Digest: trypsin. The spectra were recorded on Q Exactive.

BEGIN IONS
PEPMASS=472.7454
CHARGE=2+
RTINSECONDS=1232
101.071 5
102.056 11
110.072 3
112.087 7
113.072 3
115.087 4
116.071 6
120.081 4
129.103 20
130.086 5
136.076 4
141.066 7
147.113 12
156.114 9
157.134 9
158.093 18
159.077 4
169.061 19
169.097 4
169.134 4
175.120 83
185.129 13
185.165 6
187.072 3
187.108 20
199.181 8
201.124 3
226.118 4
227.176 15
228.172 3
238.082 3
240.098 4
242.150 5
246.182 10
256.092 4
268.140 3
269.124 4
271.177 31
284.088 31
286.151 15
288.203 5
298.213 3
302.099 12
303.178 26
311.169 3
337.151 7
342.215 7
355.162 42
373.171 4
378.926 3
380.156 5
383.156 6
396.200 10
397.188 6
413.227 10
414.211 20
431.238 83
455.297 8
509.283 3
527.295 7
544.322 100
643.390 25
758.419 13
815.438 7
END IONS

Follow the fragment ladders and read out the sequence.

The neutral mass is 943.476 Da for the 2+ precursor at m/z 472.7454.

Beginning at water plus a proton (19.018), read the y ions from the C-terminus:
y1 175.120: +156.102 = R
y2 303.178: +128.058 = Q
y3 431.238: +128.060 = Q
y4 544.322: +113.084 = L/I
y5 643.390: +99.068 = V
y6 758.419: +115.029 = D
y7 815.438: +57.019 = G
Subtracting the last y ion from MH+: 129.05 = E

The b ladder begins at 1.007 (a proton) and is read from the N-terminus:
b 187.072: +186.065 = a gap that fits W, or A + D, or E + G (order open)
b 302.099: +115.027 = D

It matches EGDVIQQR, which is 943.472 Da by calculation. These steps cannot tell L from I.

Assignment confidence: near certain, 99%
Annotation: imm Q at 101.071, a1+ at 102.056, imm R-NH3 at 112.087, y1-NH3+ at 158.093, a2+ at 159.077, b2-H2O+ at 169.061, y1+ at 175.120, b2+ at 187.072, internal-IQ at 242.150, b3-H2O+ at 284.088, y2-NH3+ at 286.151, b3+ at 302.099, y2+ at 303.178, b4-H2O+ at 383.156, y3-H2O+ at 413.227, y3-NH3+ at 414.211, y3+ at 431.238, y4-NH3+ at 527.295, y4+ at 544.322, y5+ at 643.390, y6+ at 758.419, y7+ at 815.438